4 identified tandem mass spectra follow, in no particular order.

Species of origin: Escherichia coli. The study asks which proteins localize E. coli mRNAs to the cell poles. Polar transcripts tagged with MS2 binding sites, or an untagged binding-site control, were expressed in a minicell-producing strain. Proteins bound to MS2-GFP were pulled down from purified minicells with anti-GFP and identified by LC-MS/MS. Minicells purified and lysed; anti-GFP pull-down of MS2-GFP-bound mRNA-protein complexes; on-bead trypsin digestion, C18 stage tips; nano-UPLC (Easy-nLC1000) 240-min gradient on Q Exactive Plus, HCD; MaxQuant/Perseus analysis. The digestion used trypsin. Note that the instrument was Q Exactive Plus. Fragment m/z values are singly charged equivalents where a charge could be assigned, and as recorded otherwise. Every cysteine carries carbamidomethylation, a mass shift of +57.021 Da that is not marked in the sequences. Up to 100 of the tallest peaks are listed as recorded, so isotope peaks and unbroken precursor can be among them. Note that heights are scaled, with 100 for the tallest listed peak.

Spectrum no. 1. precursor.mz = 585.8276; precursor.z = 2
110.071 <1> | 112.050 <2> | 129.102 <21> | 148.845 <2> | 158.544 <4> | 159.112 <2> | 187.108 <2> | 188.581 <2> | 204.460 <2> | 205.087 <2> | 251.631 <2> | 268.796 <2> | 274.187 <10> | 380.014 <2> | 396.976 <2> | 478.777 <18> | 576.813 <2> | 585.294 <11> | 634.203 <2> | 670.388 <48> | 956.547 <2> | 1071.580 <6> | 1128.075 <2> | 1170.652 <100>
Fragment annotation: [(274.19, "y2"), (670.39, "y6"), (956.55, "y9"), (478.78, "y9^2+"), (1071.58, "y10"), (187.11, "a2"), (576.81, "p-H2O^2+"), (1170.65, "p")]
Suggested sequence: VDGTKPVAEVR
Posterior probability: 0.90

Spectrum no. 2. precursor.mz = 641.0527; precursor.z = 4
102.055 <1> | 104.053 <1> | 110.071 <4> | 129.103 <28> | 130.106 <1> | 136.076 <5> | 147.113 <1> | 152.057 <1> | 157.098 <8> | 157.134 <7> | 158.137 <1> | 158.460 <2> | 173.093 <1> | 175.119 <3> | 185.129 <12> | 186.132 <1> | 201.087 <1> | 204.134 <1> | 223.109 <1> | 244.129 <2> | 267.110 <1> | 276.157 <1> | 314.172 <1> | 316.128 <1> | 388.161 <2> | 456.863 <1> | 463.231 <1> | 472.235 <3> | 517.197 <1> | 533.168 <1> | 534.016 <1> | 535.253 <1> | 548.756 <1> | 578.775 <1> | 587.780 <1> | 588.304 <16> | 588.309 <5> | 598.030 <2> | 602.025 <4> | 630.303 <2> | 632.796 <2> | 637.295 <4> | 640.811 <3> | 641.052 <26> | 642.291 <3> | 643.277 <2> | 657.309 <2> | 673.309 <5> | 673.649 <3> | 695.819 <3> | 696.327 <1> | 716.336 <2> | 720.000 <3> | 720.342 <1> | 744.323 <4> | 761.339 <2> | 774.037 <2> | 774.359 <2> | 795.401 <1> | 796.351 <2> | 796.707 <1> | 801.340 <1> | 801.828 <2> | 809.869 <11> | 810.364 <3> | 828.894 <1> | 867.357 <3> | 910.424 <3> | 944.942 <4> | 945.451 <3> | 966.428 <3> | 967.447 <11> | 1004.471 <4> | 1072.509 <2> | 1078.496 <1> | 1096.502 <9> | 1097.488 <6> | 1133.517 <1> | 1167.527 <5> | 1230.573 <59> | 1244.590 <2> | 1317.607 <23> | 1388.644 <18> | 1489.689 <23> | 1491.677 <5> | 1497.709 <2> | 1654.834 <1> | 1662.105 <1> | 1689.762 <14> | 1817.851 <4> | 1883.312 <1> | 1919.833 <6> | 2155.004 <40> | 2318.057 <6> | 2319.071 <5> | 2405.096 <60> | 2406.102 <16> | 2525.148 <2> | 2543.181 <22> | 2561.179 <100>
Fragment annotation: [(175.12, "y1"), (588.30, "y4"), (774.36, "y6"), (1004.47, "y8"), (1133.52, "y9"), (1230.57, "y10"), (1317.61, "y11"), (1388.64, "y12"), (1489.69, "y13"), (809.87, "y14^2+"), (1689.76, "y15"), (1817.85, "y16"), (944.94, "y17^2+"), (630.30, "y17^3+"), (673.31, "y18^3+"), (2155.00, "y19"), (2318.06, "y20"), (2405.10, "y21"), (157.10, "b2"), (244.13, "b3"), (744.32, "b7"), (472.24, "b9^2+"), (1072.51, "b10"), (1244.59, "b12"), (828.89, "b16^2+"), (796.35, "b22^3+"), (463.23, "b9-H2O^2+"), (578.78, "b11-NH3^2+"), (657.31, "b13-H2O^2+"), (129.10, "a2"), (716.34, "a7"), (641.05, "p^4+"), (2561.18, "p"), (173.09, "TA internal"), (201.09, "EA internal"), (267.11, "HE internal"), (388.16, "SYH internal"), (643.28, "PEVMAD internal"), (102.06, "E immonium"), (104.05, "M immonium"), (110.07, "H immonium"), (136.08, "Y immonium"), (130.11, "a2 iso1"), (673.65, "y18^3+ iso1"), (810.36, "y14^2+ iso1"), (945.45, "y17^2+ iso1"), (2319.07, "y20 iso1"), (2406.10, "y21 iso1")]
Suggested sequence: GVSYHEAKAETASPEVMADCPRR
Posterior probability: 0.99

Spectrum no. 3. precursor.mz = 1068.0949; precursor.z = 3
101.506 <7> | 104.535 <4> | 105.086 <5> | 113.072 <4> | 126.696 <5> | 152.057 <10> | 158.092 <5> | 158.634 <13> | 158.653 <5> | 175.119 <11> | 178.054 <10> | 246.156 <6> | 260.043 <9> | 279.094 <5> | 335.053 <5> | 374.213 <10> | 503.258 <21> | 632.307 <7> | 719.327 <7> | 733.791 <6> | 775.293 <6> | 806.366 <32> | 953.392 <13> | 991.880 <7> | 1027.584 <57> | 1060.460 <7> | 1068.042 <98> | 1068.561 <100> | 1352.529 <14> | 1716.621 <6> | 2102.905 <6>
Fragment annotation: [(175.12, "y1"), (246.16, "y2"), (374.21, "y3"), (503.26, "y4"), (632.31, "y5"), (719.33, "y6"), (806.37, "y7"), (953.39, "y8"), (1352.53, "y13"), (733.79, "y14^2+"), (775.29, "b8"), (1060.46, "y10-CH4SO"), (158.09, "a2")]
Suggested sequence: NASNDGSEGMLGAGTGMDANGGNGNM[Oxidation]SSEEQAR
Posterior probability: 0.85

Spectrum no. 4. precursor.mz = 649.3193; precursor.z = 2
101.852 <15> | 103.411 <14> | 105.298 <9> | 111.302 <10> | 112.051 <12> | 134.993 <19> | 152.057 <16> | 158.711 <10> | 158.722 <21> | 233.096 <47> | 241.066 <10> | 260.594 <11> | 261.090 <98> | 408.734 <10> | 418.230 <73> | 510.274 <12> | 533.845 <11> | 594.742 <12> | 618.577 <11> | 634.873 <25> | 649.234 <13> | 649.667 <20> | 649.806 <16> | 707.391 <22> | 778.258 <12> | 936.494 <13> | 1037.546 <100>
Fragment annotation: [(707.39, "y7"), (418.23, "y8^2+"), (936.49, "y9"), (1037.55, "y10"), (261.09, "b2"), (510.27, "y10-H2O^2+"), (233.10, "a2")]
Suggested sequence: METTQTSTIASK
Posterior probability: 0.90